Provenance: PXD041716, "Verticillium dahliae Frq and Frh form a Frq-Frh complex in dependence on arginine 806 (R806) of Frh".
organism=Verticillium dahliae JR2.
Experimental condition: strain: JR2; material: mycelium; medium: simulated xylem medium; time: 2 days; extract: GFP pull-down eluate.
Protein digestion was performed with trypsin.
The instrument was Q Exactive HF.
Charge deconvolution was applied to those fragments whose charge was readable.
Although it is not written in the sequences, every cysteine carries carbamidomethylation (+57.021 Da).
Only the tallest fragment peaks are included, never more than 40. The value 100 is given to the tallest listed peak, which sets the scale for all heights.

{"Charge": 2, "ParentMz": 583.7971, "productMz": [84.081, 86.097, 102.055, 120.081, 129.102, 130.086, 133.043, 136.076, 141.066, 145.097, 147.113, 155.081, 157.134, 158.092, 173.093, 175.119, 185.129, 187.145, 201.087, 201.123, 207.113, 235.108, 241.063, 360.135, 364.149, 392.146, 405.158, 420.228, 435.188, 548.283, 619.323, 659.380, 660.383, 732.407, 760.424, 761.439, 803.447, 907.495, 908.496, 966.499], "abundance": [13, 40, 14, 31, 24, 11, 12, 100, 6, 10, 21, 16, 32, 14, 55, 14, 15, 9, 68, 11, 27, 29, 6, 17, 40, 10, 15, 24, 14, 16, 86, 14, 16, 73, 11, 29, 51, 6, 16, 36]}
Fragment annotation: y(1) = 147.113, y(3) = 420.228, y(4) = 548.283, y(5) = 619.323, y(6) = 732.407, y(7) = 803.447, y(8) = 966.499, b(2) = 201.087, b(3) = 364.149, b(4) = 435.188, y(1)-H2O = 129.102, y(1)-NH3 = 130.086, a(2) = 173.093, internal AI-CO = 157.134, internal AI = 185.129, internal YA-CO = 207.113, internal YA = 235.108, internal AQC = 360.135, Imm-K-NH3 = 84.081, Imm-L/I = 86.097, Imm-E = 102.055, Imm-C(cam) = 133.043, Imm-Y = 136.076
Best hit: AEYAIAQCLK
How sure: high, 99%
Precursor error: -0.4 ppm; Matched intensity: 78%; Backbone bonds with an ion: 7 of 9; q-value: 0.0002